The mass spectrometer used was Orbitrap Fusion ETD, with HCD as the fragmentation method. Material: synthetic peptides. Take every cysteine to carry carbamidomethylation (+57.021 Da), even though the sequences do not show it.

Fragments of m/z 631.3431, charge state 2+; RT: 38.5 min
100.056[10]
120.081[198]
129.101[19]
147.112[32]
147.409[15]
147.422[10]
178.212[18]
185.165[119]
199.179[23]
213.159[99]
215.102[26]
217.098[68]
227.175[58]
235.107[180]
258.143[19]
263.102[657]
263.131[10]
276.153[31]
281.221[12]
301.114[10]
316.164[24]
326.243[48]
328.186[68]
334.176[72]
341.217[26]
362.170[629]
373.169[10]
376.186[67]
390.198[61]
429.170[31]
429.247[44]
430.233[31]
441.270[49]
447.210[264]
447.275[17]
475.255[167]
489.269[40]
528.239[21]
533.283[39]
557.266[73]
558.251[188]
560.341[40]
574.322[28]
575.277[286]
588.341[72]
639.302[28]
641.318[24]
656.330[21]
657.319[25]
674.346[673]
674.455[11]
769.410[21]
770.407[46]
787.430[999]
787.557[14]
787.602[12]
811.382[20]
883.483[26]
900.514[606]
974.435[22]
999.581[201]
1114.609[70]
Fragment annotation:
y1 +K 147.112
y2 +E 276.153
y3 +N 390.198
y5 +QG 575.277
y6 +V 674.346
y7 +L 787.430
y8 +I 900.514
y9 +V 999.581
y10 +D 1114.609
b2 +FD 263.102
b3 +V 362.170
b4 +I 475.255
b5 +L 588.341
y1-H2O 129.101
y2-H2O 258.143
y3-NH3 373.169
y5-H2O 557.266
y5-NH3 558.251
y6-H2O 656.330
y6-NH3 657.319
y7-NH3 770.407
y8-NH3 883.483
a2 235.107
a3 334.176
a5 560.341
int(VI-CO) 185.165
int(IL-CO) 199.179
int(VI) 213.159
int(DV) 215.102
int(IL) 227.175
int(GNE) 301.114
int(VIL) 326.243
int(DVI) 328.186
int(LVQ) 341.217
int(QGNE) 429.170
int(DVIL) 441.270
imm F 120.081
Call: FDVILVQGNEK - near certain, 99%
PTMs: none; Molecular formula: C57H92N14O18; Calculated monoisotopic mass: 1260.6714 Da; Observed mass: 1260.672 Da; Residues whose order the peaks leave open: Q7-G8